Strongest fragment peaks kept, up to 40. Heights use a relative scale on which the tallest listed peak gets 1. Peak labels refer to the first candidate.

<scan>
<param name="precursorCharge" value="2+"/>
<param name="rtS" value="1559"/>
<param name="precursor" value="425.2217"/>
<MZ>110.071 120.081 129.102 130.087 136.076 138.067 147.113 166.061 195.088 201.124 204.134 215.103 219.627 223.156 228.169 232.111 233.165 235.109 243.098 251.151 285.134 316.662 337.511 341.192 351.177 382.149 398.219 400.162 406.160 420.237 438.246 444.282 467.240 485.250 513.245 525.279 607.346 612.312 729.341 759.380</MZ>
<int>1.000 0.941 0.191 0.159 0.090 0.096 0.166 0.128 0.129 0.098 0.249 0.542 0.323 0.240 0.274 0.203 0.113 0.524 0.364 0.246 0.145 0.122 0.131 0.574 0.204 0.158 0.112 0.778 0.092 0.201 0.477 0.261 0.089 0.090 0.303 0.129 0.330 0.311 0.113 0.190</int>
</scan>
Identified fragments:
* 147.113 = y1
* 444.282 = y4
* 607.346 = y5
* 243.098 = b2
* 406.160 = b3
* 129.102 = y1-H2O
* 130.087 = y1-NH3
* 215.103 = a2
* 136.076 = imm Y
ID: [Delta:H(2)C(2)]-SEYPSIK
Confidence: leaning, 75%
Next best: none of these (doubtful, 25%)

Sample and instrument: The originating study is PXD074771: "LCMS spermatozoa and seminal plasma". The sample is from Equus caballus. Sample details: material: spermatozoa (semen pellet). Protease for the digest: trypsin. Run on Q Exactive HF, fragmented with HCD.